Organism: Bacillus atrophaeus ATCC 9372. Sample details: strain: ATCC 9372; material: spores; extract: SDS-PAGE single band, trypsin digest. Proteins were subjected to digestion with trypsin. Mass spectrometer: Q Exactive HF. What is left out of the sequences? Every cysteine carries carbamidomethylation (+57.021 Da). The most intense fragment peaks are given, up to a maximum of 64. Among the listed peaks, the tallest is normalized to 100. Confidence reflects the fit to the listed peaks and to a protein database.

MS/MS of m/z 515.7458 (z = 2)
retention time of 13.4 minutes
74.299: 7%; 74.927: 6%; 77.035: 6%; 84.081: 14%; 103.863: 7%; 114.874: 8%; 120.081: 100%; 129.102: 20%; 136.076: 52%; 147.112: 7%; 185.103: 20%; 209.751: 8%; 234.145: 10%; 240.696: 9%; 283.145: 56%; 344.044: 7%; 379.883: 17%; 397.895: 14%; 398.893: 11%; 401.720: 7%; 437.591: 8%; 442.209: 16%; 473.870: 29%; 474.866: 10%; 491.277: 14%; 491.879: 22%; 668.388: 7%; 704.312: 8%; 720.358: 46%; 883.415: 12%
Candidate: FYNDKESK [very strong, 99%]
Formula: C46H67N11O16
Calculated monoisotopic mass: 1029.4767 Da
Precursor error: +0.3 ppm
Bonds covered: 5 of 7
Source protein: Ribosome hibernation promoting factor (hpf, A0ABM5M1D2)
Protein positions: 45-52
Measured neutral mass: 1029.477 Da
Matched peaks: 147.112 [y(1)] | 234.145 [y(2)] | 491.277 [y(4)] | 720.358 [y(6)] | 883.415 [y(7)] | 442.209 [y(7)++] | 129.102 [y(1)-H2O] | 283.145 [a(2)] | 84.081 [K-NH3 immonium] | 120.081 [F immonium] | 136.076 [Y immonium]